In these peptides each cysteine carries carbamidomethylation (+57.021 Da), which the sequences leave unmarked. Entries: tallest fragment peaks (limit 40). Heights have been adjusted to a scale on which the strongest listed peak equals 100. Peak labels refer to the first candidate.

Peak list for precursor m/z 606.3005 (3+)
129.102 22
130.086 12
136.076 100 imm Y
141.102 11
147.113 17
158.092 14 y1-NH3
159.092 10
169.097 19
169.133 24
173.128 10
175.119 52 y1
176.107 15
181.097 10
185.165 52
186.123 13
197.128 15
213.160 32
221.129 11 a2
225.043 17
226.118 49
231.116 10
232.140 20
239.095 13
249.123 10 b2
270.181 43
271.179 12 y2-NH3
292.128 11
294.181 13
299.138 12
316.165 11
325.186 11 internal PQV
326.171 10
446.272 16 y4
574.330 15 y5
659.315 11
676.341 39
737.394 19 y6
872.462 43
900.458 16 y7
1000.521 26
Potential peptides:
1. FTETNPQVYYQASLR, 90%
Mods: none | Molecular formula: C82H121N21O26 | Calculated mass: 1815.8792 Da | Precursor mass error: +0.3 ppm | Intensity explained: 32% | Backbone bonds with an ion: 6 of 14 | Source protein: Low-density lipoprotein receptor-related protein 2 (LRP2, P98164) | Position in protein: 630-644 | Measured neutral mass: 1815.880 Da | Residues the ladder does not order: F1-T2, E3-V8, A12-L14

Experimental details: This one is from Homo sapiens. Protein digestion was performed with trypsin. Fragmentation was done with HCD.